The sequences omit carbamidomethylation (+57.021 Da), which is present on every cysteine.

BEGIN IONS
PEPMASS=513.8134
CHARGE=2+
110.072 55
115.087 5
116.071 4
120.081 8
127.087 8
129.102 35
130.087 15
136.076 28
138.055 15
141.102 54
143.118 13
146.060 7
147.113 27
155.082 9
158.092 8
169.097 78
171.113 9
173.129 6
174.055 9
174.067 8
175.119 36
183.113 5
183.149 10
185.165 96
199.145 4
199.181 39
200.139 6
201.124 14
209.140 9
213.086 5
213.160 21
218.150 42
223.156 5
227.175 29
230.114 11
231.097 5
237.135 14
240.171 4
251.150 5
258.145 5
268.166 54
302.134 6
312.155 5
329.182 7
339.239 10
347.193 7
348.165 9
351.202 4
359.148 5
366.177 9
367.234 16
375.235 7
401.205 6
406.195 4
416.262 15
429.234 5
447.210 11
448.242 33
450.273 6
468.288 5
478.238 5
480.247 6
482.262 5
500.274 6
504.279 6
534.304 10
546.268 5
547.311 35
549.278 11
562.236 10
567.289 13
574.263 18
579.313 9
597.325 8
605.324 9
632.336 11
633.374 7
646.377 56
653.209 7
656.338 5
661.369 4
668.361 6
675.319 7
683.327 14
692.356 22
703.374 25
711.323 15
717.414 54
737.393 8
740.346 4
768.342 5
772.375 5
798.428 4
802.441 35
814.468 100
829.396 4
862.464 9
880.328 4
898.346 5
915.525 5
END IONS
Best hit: VLPAVVTEAK
Est. probability: 0.99
Other contenders: none in contention
Molecular formula: C47H83N11O14 | Theoretical neutral mass: 1025.6121 Da | Bonds covered: 8 of 9 | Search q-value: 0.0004 | Observed mass: 1025.612 Da | Order taken from the database: V1-L2
Peak labels: y1 +K 147.113; y2 +A 218.150; y3 +E 347.193; y4 +T 448.242; y5 +V 547.311; y6 +V 646.377; y7 +A 717.414; y8 +P 814.468; b2 +VL 213.160; y1-H2O 129.102; y1-NH3 130.087; y2-H2O 200.139; y2-NH3 201.124; y3-H2O 329.182; a2 185.165; internal PAV 268.166; internal TEA 302.134; internal PAVV 367.234; internal VTEA 401.205; internal VVTE 429.234; internal PAVVTE 597.325

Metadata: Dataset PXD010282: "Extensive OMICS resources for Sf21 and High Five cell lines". Species in the dataset: Spodoptera frugiperda and Trichoplusia ni. The proteins underwent trypsin digestion. Processing: isotope clusters collapsed and converted to charge 1; other peaks left as measured.